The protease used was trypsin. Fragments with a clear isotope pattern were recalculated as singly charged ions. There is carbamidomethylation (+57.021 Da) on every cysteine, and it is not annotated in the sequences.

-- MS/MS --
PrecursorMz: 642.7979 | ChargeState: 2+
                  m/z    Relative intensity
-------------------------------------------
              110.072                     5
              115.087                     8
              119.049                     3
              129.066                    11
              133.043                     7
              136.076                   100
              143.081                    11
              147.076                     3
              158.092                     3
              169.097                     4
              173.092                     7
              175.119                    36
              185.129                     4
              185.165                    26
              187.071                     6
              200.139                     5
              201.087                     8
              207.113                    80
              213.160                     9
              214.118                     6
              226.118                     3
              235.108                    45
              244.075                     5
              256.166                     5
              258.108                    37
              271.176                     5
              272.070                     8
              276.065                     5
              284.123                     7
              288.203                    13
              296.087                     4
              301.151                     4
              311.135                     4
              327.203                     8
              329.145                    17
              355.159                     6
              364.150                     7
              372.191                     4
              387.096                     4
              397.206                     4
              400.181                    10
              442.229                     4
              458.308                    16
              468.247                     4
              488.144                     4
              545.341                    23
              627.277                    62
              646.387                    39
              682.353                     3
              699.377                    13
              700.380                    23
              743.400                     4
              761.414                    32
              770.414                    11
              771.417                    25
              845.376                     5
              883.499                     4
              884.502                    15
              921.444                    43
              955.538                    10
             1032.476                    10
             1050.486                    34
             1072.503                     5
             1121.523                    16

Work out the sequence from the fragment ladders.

Charge 2+ and m/z 642.7979 put the neutral mass of the precursor at 1283.581 Da.

Beginning at water plus a proton (19.018), read the y ions from the C-terminus:
y1 175.119: +156.101 = R
y2 288.203: +113.084 = L/I
y4 458.308: +170.105 = a gap that could be A + V, or G + L/I
y5 545.341: +87.033 = S
y6 646.387: +101.046 = T
y7 761.414: +115.027 = D
y8 921.444: +160.030 = C(+57.02)
y9 1050.486: +129.042 = E
y10 1121.523: +71.037 = A
Last y ion to whole peptide (MH+): 163.07 = Y

b series, read from the N-terminus, starting from a proton (1.007):
b2 235.108: +234.101 = a gap that could be A + Y, or F + S, or H + P
b3 364.150: +129.042 = E

What the steps support is YAECDTS<170.105>LR; they leave the rest open. Each L may be isoleucine.

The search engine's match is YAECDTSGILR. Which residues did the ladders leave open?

170.105: GI, 170.106 by calculation
Whole peptide: calculated 1283.582 Da, measured 1283.581.

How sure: near certain, 99%
Assignments: 136.076 -> imm Y, 207.113 -> a2, 235.108 -> b2, 921.444 -> y8, 646.387 -> y6, 175.119 -> y1, 1050.486 -> y9, 761.414 -> y7, 545.341 -> y5, 1121.523 -> y10, 458.308 -> y4, 288.203 -> y2, 1032.476 -> y9-18, 201.087 -> internal AE, 173.092 -> internal AE-28, 364.150 -> b3, 133.043 -> imm C(cam), 271.176 -> y2-17, 276.065 -> internal CD, 743.400 -> y7-18, 158.092 -> y1-17